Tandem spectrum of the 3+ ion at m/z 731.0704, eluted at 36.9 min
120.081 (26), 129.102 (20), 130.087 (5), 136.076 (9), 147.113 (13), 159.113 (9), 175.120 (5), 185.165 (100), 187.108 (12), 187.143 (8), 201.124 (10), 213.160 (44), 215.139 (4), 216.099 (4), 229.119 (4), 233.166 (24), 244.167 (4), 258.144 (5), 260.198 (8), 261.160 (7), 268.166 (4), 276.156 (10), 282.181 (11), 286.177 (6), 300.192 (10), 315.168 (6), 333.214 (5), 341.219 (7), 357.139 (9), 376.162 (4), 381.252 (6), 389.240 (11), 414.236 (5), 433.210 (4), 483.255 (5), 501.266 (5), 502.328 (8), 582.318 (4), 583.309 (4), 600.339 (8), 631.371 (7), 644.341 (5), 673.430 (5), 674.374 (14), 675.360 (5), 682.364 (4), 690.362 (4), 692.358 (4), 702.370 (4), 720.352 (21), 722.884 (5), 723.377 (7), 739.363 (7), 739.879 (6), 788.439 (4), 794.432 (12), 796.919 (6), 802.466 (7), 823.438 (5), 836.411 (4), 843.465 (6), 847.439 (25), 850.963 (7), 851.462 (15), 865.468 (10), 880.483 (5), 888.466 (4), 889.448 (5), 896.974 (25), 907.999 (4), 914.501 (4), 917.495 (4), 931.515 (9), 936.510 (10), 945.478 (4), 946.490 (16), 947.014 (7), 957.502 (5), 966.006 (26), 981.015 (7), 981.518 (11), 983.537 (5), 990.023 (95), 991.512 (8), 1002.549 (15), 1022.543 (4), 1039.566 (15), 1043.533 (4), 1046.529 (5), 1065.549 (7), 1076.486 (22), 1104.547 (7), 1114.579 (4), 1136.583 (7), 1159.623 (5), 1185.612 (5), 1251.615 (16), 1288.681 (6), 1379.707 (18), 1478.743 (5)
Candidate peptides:
#1 IVSVVTNVKDAEAAYEILEK | 50%
#2 LVSVVTNVKDAEAAYEILEK | 50%
The sequence fits with Ile and with Leu.
Precursor neutral mass: 2190.189 Da
Marked peaks (best match): 185.165 -> a2+, 990.023 -> y18++, 213.160 -> b2+, 847.439 -> y15++, 896.974 -> y16++, 129.102 -> y1-H2O+, 1379.707 -> y12+, 1251.615 -> y11+, 1039.566 -> y19++, 147.113 -> y1+, 794.432 -> y6+, 187.108 -> internal VS, 282.181 -> b3-H2O+, 981.518 -> y18-NH3++, 389.240 -> y3+, 300.192 -> b3+, 936.510 -> y8+, 201.124 -> internal VT, 276.156 -> y2+, 865.468 -> y7+, 136.076 -> immonium Y, 159.113 -> internal VS-CO, 502.328 -> y4+, 1136.583 -> y10+, 631.371 -> y5+, 1065.549 -> y9+, 981.015 -> y18-H2O++, 315.168 -> internal VTN, 286.177 -> internal VSV, 381.252 -> b4-H2O+, 796.919 -> y14++, 258.144 -> y2-H2O+, 414.236 -> internal VVTN, 130.087 -> y1-NH3+, 690.362 -> y12++, 888.466 -> y16-NH3++, 216.099 -> internal TN, 268.166 -> internal VSV-H2O

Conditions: The study covers Nitratidesulfovibrio vulgaris str. Hildenborough and Methanococcus maripaludis S2. Experimental condition: treatment: monoculture; material: whole cells; medium: CCMA medium, anaerobic, 37 °C; time: stationary phase. Proteins were proteolysed with trypsin. Run on Orbitrap Exploris 480, fragmented with HCD.